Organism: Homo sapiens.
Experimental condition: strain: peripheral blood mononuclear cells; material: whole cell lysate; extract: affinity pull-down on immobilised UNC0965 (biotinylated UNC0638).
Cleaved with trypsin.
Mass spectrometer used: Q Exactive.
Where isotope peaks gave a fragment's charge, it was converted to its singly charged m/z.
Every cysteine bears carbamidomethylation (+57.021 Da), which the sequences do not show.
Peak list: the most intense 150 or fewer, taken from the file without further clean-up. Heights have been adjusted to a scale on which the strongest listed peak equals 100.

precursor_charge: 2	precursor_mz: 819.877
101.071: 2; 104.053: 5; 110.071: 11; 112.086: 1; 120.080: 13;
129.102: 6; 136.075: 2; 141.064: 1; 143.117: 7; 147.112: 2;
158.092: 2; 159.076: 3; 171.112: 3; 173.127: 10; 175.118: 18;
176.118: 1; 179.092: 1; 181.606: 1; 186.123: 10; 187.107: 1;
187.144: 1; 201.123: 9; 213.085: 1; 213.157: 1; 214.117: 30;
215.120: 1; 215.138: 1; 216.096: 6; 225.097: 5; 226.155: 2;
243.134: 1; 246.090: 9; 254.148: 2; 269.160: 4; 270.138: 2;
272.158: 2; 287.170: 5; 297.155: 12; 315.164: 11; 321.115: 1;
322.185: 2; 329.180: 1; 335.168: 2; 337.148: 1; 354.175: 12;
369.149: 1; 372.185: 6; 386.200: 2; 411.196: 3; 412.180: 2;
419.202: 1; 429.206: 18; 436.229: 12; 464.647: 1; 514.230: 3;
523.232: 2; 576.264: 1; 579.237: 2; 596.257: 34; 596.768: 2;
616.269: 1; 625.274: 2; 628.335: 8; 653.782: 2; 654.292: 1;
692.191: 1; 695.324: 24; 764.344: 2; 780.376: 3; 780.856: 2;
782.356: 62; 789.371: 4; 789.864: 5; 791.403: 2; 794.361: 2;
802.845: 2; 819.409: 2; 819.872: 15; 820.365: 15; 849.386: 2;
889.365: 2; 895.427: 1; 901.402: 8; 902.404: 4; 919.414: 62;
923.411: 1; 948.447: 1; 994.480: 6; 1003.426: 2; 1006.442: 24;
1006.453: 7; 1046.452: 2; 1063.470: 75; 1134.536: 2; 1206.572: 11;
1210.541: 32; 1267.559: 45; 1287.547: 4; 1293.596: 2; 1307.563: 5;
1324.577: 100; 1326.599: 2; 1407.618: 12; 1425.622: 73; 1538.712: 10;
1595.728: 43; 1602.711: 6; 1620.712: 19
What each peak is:
m/z 110.07: imm H
m/z 112.09: imm R-NH3
m/z 120.08: imm F
m/z 141.06: int TG-H2O
m/z 158.09: y1-NH3
m/z 159.08: int TG
m/z 175.12: y1
m/z 186.12: a2
m/z 187.11: int SV
m/z 187.14: int LT-CO
m/z 214.12: b2
m/z 215.12: b2 iso1
m/z 215.14: int LT
m/z 216.10: int TGG
m/z 225.10: int SH
m/z 254.15: int LTG-H2O
m/z 272.16: int LTG
m/z 287.17: a3
m/z 297.16: b3-H2O
m/z 315.16: b3
m/z 322.19: y2
m/z 329.18: int LTGG
m/z 354.18: b4-H2O
m/z 369.15: int GSHS
m/z 372.19: b4
m/z 411.20: b5-H2O
m/z 419.20: y4-NH3
m/z 429.21: b5
m/z 436.23: y4
m/z 523.23: y10-H2O(2+)
m/z 596.26: y5
m/z 596.77: y11-H2O(2+)
m/z 625.27: y12-H2O(2+)
m/z 653.78: y13-H2O(2+)
m/z 695.32: y6
m/z 764.34: y7-H2O
m/z 782.36: y7
m/z 819.87: p(2+)
m/z 901.40: y8-H2O
m/z 902.40: y8-H2O iso1
m/z 919.41: y8
m/z 1006.45: y9
m/z 1063.47: y10
m/z 1210.54: y11
m/z 1267.56: y12
m/z 1324.58: y13
m/z 1407.62: y14-H2O
m/z 1425.62: y14
m/z 1538.71: y15
Possible identities:
1. (carb)-GLTGGFGSHSVCGGFR (0.85)
Calculated mass: 1637.7369 Da
Share of listed intensity explained: 74%